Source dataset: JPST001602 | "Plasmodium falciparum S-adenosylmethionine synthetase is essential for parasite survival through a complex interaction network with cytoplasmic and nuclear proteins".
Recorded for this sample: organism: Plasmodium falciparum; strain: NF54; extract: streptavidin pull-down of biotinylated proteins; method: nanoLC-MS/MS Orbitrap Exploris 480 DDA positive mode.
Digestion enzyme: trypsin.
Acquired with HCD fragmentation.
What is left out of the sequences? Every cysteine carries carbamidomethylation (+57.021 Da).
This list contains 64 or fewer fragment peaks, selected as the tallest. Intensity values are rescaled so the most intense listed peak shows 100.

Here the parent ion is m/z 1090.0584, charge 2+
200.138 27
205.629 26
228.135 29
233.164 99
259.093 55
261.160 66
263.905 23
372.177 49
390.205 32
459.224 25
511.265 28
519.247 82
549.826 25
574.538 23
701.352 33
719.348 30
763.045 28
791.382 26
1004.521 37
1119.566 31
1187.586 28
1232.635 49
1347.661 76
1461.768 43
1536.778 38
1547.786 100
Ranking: {"FLEEISIDIDVNSESDLLK": "confident"}
Calculated monoisotopic mass: 2178.0944 Da; Matched intensity: 67%; Bonds covered: 9 of 18
Fragment assignments: y14+ = 1547.786; a2+ = 233.164; b4+ = 519.247; y12+ = 1347.661; b2+ = 261.160; internal EE = 259.093; y11+ = 1232.635; internal LEE = 372.177; y9+ = 1004.521; b6-H2O+ = 701.352; b3+ = 390.205; y10+ = 1119.566; b6+ = 719.348